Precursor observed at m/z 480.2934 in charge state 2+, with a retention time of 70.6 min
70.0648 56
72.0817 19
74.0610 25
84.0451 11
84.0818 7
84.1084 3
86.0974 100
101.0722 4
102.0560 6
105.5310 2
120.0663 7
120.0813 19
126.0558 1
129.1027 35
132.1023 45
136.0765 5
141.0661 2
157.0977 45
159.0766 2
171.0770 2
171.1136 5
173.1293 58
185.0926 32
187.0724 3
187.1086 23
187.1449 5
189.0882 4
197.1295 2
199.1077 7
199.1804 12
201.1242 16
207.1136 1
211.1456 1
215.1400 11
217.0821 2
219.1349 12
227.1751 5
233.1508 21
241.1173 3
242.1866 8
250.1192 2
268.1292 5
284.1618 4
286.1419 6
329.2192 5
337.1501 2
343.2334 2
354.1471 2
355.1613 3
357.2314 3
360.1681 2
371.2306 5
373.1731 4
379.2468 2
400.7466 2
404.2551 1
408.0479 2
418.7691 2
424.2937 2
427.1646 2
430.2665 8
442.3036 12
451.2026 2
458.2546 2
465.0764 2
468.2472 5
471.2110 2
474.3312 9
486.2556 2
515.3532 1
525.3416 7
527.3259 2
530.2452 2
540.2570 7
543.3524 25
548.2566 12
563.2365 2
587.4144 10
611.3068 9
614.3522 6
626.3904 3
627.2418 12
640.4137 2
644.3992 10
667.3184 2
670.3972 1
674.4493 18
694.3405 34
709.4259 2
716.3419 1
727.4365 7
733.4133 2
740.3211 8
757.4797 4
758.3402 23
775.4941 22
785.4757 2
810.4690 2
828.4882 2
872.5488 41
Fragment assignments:
y1 132.1023
y2 233.1508
y4 474.3312
y5 587.4144
y6 674.4493
y7 775.4941
y8 872.5488
b2 185.0926
b3 286.1419
b4 373.1731
b5 486.2556
b6 614.3522
b7 727.4365
b8 828.4882
y2-H2O 215.1400
y7-H2O 757.4797
y7-H2O^2 379.2468
b3-H2O 268.1292
b4-H2O 355.1613
b5-H2O 468.2472
b7-H2O 709.4259
b8-H2O 810.4690
a2 157.0977
int TS-H2O 171.0770
int PT-CO 171.1136
int SL-CO 173.1293
int TS 189.0882
int PT 199.1077
int SL 201.1242
int LK 242.1866
int SLK 329.2192
int KIT 343.2334
int TSLK 430.2665
int SLKI 442.3036
imm(P) 70.0648
imm(T) 74.0610
imm(K-NH3) 84.0818
imm(L/I) 86.0974
Top hit: SPTSLKITL
Posterior probability: 99%
Calculated mass: 958.5699 Da
Precursor mass error: +2.4 ppm
Bond coverage: 8 of 8
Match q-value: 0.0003
Stretches of unproven order: none

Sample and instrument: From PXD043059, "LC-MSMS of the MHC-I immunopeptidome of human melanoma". The origin of the sample is Homo sapiens. The sample: extract: MHC class I immunoprecipitated peptides. No protease digestion was performed before the peptides were measured. The measurements were made on orbitrap.